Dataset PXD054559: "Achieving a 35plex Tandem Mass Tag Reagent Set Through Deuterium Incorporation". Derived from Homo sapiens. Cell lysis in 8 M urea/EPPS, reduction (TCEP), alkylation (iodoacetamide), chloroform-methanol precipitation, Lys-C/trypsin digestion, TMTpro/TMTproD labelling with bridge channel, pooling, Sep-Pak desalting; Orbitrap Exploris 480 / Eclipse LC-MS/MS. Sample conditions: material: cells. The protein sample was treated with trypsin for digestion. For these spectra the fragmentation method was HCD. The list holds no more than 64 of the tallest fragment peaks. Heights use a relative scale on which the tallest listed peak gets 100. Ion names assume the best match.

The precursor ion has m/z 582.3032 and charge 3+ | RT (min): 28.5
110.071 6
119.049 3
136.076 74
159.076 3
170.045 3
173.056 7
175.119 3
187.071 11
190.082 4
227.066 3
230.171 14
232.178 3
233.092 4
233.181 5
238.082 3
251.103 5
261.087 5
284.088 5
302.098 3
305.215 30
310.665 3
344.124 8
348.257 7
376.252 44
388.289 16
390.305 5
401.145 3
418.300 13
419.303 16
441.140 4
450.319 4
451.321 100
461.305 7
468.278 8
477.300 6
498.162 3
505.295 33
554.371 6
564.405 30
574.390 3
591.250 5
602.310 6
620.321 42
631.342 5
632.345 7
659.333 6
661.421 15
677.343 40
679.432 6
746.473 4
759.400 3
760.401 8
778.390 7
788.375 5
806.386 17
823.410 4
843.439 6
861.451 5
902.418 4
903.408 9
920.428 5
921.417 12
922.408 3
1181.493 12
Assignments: 136.076 -> imm Y; 159.076 -> internal GE-CO; 173.056 -> internal DG; 187.071 -> internal GE; 227.066 -> internal EN(-nh3); 233.092 -> internal N(-nh3)Y-CO; 261.087 -> internal N(-nh3)Y; 284.088 -> internal GEN(-nh3); 302.098 -> internal EDG; 305.215 -> intact tag; 348.257 -> a1; 376.252 -> b1; 451.321 -> y1; 477.300 -> a2; 505.295 -> b2; 564.405 -> y2; 602.310 -> b3-H2O; 620.321 -> b3; 659.333 -> b4-H2O; 661.421 -> y3-H2O; 677.343 -> b4; 679.432 -> y3; 778.390 -> a5; 788.375 -> b5-H2O; 806.386 -> b5; 903.408 -> b6; 1181.493 -> b8
Proposed peptide: (tmtpro)-AEDGEN(-nh3)YDIK(tmtpro)
How sure: 65%
Precursor neutral mass: 1743.888 Da